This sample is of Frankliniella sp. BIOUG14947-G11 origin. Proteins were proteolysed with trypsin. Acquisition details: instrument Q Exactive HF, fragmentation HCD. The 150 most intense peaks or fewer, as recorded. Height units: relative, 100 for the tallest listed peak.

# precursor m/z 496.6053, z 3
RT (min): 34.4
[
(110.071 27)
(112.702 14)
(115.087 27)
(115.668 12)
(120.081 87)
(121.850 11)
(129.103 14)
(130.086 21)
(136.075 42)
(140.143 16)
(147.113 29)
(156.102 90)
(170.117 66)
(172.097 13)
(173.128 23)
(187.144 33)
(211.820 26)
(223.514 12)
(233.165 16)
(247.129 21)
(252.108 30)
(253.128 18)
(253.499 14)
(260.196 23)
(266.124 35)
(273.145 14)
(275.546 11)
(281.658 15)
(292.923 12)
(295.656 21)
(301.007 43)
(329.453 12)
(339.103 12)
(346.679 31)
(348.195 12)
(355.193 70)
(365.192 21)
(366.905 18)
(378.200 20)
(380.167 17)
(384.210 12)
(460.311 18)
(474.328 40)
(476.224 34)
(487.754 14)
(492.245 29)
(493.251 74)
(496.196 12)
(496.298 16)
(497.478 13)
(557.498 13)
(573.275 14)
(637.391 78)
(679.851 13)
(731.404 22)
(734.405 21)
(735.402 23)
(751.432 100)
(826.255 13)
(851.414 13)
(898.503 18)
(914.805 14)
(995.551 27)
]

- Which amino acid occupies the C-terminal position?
  Lysine, K.

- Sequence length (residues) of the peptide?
  Residues: 11.

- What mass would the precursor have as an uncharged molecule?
  Neutral mass: 1486.794 Da; formula: (m/z − 1.00728) × 3.

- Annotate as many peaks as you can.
  147.113 = y_1 +K, 260.196 = y_2 +I, 474.328 = y_3 +K[hydroxyisobutyryl], 637.391 = y_4 +Y, 751.432 = y_5 +N, 898.503 = y_6 +F, 995.551 = y_7 +P, 365.192 = b_3 +LNH, 493.251 = b_4 +Q, 247.129 = b_4²⁺, 295.656 = b_5²⁺ +P, 851.414 = b_7 +FN, 129.103 = y_1-H2O, 130.086 = y_1-NH3, 734.405 = y_5-NH3, 476.224 = b_4-NH3, 573.275 = b_5-NH3, 252.108 = internal-NH, 266.124 = internal-HQ, 378.200 = internal-YK[hydroxyisobutyryl], 380.167 = internal-NHQ, 492.245 = internal-NYK[hydroxyisobutyryl], 110.071 = imm. H, 120.081 = imm. F, 136.075 = imm. Y

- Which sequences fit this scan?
  LNHQPFNYK[hydroxyisobutyryl]IK, probability 0.90

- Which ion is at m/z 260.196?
  Peak at m/z 260.196, assigned y_2: the last 2 residues (IK), charge 1+.

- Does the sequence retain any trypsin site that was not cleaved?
  No.